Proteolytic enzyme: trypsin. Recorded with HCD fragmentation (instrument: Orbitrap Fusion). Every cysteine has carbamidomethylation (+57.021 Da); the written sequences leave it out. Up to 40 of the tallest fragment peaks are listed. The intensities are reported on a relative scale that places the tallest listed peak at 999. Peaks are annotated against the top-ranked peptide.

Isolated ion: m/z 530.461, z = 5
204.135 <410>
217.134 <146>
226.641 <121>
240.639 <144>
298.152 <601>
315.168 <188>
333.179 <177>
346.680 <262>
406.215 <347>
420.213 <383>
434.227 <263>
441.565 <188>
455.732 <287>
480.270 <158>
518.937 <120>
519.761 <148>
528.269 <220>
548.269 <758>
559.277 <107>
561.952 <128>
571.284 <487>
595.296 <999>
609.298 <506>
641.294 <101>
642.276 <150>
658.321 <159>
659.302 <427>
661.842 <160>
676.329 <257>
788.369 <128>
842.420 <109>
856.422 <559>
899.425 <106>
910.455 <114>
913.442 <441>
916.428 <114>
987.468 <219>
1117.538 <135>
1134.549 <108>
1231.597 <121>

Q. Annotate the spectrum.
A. y(2) +GK (204.135), y(3) +E (333.179), y(4) +T (434.227), y(5) +N (548.269), y(6) +Q (676.329), b(4) (480.270), b(4) 2+ (240.639), b(5) +D (595.296), b(5) 2+ (298.152), b(6) 2+ +P (346.680), b(7) 2+ +F (420.213), b(8) +A (910.455), b(8) 2+ (455.732), b(9) 2+ +Q (519.761), b(11) 2+ +QR (661.842), b(11) 3+ (441.565), b(13) 3+ +PY (528.269), b(14) 2+ +E (856.422), b(14) 3+ (571.284), b(15) 2+ +N (913.442), b(15) 3+ (609.298), b(16) 3+ +F (658.321), y(3)-H2O (315.168), y(6)-NH3 (659.302)

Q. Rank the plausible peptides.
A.
1. RVSHDPFAQQRPYENFQNTEGK - near certain, 99%

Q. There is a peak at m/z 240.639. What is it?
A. The signal at m/z 240.639 is annotated b(4) 2+: the first 4 residues (RVSH), charge 2+.

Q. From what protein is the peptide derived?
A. Receptor-interacting serine/threonine-protein kinase 1 (RIPK1, Q13546), residues 414 to 435.

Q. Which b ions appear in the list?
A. b4, b5, b6, b7, b8, b9, b11, b13, b14, b15 and b16.